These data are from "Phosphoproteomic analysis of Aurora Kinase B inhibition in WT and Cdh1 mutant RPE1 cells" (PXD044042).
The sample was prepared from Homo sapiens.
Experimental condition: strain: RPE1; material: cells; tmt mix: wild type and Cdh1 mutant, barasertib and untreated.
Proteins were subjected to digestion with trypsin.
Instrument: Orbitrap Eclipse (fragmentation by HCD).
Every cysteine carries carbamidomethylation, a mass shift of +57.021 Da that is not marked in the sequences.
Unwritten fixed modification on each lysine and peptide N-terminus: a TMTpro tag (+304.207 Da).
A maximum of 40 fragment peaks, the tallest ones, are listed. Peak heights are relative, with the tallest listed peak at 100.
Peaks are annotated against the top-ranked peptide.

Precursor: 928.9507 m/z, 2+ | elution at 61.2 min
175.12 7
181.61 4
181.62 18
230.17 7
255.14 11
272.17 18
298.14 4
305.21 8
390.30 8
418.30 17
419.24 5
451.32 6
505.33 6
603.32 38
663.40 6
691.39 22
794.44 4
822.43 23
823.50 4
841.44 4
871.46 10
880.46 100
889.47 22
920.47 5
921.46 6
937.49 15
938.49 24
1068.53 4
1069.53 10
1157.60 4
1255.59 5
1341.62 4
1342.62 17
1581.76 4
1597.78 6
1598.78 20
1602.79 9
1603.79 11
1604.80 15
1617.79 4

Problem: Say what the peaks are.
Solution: 175.12 is y1 | 255.14 is y2-NH3 | 272.17 is y2 | 305.21 is tag ion | 390.30 is a1 | 418.30 is b1 | 419.24 is y3 | 505.33 is b2 | 603.32 is y5 | 663.40 is a4 | 691.39 is b4 | 794.44 is a5 | 822.43 is b5 | 937.49 is y9-H3PO4 | 1068.53 is y10-H3PO4 | 1341.62 is y13-H3PO4

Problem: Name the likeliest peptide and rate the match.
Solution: LSGEMPPAS[Phospho]PSFPR
Reliability: near certain

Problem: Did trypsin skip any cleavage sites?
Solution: Zero.

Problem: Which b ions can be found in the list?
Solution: b1, b2, b4 and b5.